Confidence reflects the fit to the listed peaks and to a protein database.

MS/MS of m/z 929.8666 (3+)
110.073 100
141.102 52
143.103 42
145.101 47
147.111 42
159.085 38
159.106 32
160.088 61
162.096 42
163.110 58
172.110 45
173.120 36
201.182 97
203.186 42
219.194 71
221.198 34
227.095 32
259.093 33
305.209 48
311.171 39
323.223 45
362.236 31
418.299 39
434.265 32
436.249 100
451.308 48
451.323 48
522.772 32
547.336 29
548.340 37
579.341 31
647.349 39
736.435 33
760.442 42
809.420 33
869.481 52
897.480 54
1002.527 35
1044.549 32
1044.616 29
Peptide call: [iTRAQ8plex]-MPNIHFLPVNISNTGGQIVK[iTRAQ8plex]
Chance of being right: 0.90
Formula: C112[13C]14H207N33[15N]2O33S | Error: +1.9 ppm | Share of listed intensity explained: 28% | Cleavages seen: 6 of 19 | Stretches of unproven order: P2-N3, L7-V19
Fragment ions:
| m/z | ion |
|---|---|
| 451.323 | y1 |
| 436.249 | b1 |
| 647.349 | b3 |
| 760.442 | b4 |
| 897.480 | b5 |
| 1044.549 | b6 |
| 311.171 | int. PVN |
| 110.073 | immonium H |
| 305.209 | intact tag |

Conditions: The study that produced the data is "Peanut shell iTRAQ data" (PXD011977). Sample organism: Arachis hypogaea. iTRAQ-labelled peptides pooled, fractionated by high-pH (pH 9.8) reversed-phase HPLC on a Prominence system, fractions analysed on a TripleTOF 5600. Recorded for this sample: run type: fraction series; material: shell; extract: high-pH reversed-phase peptide fraction; itraq channels: mixed treatment conditions. The digesting enzyme was trypsin. The experiment used TripleTOF 5600 as its mass spectrometer.